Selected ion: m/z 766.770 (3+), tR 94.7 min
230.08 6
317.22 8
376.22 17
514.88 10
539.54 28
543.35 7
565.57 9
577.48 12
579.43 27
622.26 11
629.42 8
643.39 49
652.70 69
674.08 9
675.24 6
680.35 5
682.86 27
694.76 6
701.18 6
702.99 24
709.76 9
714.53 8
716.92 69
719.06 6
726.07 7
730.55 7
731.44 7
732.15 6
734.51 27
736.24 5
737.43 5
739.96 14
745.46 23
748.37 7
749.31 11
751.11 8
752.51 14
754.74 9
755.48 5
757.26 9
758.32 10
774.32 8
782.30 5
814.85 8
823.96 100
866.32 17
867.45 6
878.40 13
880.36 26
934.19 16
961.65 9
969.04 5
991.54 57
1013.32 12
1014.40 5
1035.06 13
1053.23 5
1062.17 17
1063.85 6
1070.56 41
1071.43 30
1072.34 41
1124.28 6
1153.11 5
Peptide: [TMT6plex]-SPEK[TMT6plex]QEQFVDLYK[TMT6plex] (near certain, 99%)
Bonds covered: 9 of 12; Organism: Homo sapiens; Precursor neutral mass: 2297.288 Da; Order taken from the database: P2-E3, K4-Q5, V9-D10
Matched peaks:
b1	317.22
y1	376.22
b5++	514.88
b3	543.35
b6++	579.43
b7++	643.39
y3	652.70
b8++	716.92
y4-H2O	749.31
b10-H2O++	814.85
b10++	823.96
y5	866.32
y5 isotope	867.45
y10++	878.40
b11++	880.36
y11-H2O++	934.19
y12++	991.54
y6	1013.32
y6 isotope	1014.40

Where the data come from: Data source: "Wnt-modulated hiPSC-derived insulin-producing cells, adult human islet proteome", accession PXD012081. The sample comes from Homo sapiens. Sample details: run type: fraction series; material: hiPSC-derived pancreatic endocrine cells and adult pancreatic islets (mixed in TMT pool); extract: basic pH reversed-phase peptide fraction. The protein sample was treated with trypsin for digestion. MS instrument: Orbitrap Fusion | fragmentation: CID. Expect fragment mass errors of up to 0.5 m/z.